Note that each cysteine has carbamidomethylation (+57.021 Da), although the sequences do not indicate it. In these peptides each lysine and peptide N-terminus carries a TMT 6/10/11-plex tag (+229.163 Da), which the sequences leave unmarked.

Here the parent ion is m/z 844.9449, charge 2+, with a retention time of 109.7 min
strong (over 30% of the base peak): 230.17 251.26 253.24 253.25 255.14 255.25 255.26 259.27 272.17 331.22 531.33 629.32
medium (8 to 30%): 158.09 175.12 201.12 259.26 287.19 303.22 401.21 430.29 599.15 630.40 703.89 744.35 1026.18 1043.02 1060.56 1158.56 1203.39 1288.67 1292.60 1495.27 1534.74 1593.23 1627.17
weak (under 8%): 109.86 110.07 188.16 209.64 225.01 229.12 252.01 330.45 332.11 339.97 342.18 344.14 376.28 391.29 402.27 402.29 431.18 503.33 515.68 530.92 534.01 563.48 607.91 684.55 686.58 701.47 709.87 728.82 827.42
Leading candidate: TVTVVTN[Deamidated]DLDEPR (98%)
Residues whose order the peaks leave open: V5-N7, L9-D10
Fragment annotation: 175.12 y1, 272.17 y2, 401.21 y3, 629.32 y5, 744.35 y6, 1158.56 y10, 331.22 b1, 430.29 b2, 531.33 b3, 630.40 b4, 1060.56 b8, 1288.67 b10, 158.09 y1-17, 255.14 y2-17, 303.22 a1, 402.29 a2, 503.33 a3, 332.11 TN[Deamidated]D internal, 344.14 N[Deamidated]DL internal, 431.18 VTN[Deamidated]D internal, 230.17 tag ion

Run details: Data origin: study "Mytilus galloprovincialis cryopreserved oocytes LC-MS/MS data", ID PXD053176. Taxon: Mytilus galloprovincialis. The sample: material: oocytes; multiplexed conditions: seawater control, DMSO 1.5 M, ethylene glycol 1.5 M, each cryoprotectant with flash freezing or monitored slow freezing; fraction: 1. Digestion of the proteins employed trypsin. The spectra were recorded on LTQ Orbitrap Elite.